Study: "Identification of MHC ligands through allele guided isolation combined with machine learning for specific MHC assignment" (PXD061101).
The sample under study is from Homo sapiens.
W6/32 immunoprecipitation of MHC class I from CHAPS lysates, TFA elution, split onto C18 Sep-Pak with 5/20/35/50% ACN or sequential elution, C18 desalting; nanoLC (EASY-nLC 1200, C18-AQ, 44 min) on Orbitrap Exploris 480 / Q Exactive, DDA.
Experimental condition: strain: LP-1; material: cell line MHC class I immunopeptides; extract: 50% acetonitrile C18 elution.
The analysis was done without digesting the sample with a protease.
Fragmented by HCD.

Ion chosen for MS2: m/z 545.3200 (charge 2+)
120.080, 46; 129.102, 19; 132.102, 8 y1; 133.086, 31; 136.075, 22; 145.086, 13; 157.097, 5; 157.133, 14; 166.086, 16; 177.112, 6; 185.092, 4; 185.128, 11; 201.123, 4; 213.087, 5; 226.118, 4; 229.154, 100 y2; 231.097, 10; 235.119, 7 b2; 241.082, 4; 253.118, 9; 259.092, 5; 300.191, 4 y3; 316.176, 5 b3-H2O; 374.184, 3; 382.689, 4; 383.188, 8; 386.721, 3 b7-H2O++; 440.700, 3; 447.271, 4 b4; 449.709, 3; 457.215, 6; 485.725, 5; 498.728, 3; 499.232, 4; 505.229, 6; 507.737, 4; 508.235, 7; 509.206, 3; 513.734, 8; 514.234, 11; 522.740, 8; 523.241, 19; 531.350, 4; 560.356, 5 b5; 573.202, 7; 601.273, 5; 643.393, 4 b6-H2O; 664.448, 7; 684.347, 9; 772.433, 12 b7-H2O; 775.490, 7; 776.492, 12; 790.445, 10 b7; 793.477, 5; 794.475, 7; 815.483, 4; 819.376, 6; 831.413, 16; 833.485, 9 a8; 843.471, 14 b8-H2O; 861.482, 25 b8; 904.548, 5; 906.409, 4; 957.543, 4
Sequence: HPVLLTEAPL
Assignment confidence: 0.99
Modifications: none | Elemental formula: C51H84N12O14 | Calculated monoisotopic mass: 1088.6230 Da | Mass error: +2.2 ppm | Bond coverage: 6 of 9 | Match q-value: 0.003